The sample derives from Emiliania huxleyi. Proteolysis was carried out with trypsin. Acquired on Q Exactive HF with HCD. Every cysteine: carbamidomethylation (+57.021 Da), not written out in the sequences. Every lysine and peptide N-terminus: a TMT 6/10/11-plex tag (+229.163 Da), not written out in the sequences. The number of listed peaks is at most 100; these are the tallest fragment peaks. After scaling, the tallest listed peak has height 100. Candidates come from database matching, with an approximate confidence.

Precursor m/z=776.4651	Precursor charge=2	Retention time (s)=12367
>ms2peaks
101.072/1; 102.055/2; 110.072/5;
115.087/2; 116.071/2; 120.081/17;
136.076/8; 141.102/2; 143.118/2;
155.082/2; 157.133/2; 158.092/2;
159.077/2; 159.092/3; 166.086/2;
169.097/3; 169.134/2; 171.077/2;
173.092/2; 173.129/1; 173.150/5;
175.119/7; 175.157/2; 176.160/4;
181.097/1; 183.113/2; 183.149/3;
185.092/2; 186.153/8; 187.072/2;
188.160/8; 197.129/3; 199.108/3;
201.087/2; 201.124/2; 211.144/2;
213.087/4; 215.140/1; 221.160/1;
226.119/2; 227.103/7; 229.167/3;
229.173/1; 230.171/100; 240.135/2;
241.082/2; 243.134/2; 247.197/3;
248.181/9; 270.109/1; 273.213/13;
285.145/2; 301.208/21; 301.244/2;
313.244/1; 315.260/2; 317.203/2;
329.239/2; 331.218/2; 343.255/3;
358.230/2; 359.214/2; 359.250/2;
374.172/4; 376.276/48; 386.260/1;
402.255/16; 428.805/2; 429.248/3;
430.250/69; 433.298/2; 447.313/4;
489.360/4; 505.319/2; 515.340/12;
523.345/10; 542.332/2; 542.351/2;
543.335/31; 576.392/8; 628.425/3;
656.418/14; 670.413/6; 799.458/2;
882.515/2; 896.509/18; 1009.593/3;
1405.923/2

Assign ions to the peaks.
376.276: y1+ +K
523.345: y2+ +F
670.413: y3+ +F
799.458: y4+ +E
896.509: y5+ +P
1009.593: y6+ +L
301.208: b1+ +A
430.250: b2+ +E
543.335: b3+ +I
656.418: b4+ +L
882.515: b6+ +PE
359.250: y1-NH3+
273.213: a1+
402.255: a2+
515.340: a3+
628.425: a4+
183.149: int(LP-CO)
199.108: int(PE-CO)
211.144: int(LP)
215.140: int(EI-CO)
227.103: int(PE)
243.134: int(EI)
374.172: int(PEF)
102.055: immonium E
120.081: immonium F
230.171: tag ion

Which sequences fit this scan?
AEILPEFFK
Posterior probability: 0.99

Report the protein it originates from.
Uncharacterized protein (EMIHUDRAFT_447448, R1FRG6), residues 712 to 720 (shared; other genes: 2).

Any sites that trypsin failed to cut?
No missed sites.

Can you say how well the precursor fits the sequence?
Using the theoretical m/z of 776.4630, one obtains an error of +2.7 ppm.